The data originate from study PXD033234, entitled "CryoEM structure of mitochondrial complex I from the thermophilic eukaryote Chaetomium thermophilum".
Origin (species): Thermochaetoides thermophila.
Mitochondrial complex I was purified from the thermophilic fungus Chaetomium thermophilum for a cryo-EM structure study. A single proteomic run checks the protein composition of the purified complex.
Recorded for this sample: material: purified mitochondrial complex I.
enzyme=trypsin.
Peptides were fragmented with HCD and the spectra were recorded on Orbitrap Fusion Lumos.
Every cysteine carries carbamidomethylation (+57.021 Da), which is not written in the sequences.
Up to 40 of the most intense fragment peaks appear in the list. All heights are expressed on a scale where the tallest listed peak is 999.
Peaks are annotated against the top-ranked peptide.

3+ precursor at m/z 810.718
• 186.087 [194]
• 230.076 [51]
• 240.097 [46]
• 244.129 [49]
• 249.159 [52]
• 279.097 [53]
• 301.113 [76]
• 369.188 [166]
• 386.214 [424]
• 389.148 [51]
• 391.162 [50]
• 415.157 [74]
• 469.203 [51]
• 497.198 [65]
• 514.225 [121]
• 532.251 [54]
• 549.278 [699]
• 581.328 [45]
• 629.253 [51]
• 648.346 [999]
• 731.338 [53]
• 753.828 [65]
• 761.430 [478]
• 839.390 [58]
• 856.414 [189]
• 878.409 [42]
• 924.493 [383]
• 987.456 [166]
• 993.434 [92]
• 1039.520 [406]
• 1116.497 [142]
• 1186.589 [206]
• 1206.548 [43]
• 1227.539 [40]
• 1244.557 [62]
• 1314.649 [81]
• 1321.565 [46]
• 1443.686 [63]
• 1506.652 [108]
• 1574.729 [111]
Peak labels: 386.21: y3, 549.28: y4, 648.35: y5, 761.43: y6, 924.49: y7, 1039.52: y8, 1186.59: y9, 1314.65: y10, 1443.69: y11, 1574.73: y12, 186.09: b2, 301.11: b3, 415.16: b4, 514.23: b5, 629.25: b6, 856.41: b8, 987.46: b9, 1116.50: b10, 1244.56: b11, 1506.65: b13, 753.83: b13^2, 369.19: y3-NH3, 532.25: y4-NH3, 497.20: b5-NH3, 839.39: b8-NH3, 1227.54: b11-NH3, 230.08: int. DN, 244.13: int. DK, 279.10: int. DY, 389.15: int. MEQ, 391.16: int. QFD
Sequence: NADNVDKVMEQFDYIVYPNR [secure]
Molecular formula: C107H160N28O35S | Calculated mass: 2429.1322 Da | Matched intensity: 92% | Backbone bonds with an ion: 15 of 19 | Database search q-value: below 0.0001 | Protein match: Fatty acid synthase subunit alpha (CTHT_0037740, G0S866) | Location: 1583-1602 | Protein's organism: Chaetomium thermophilum | Observed mass: 2429.132 Da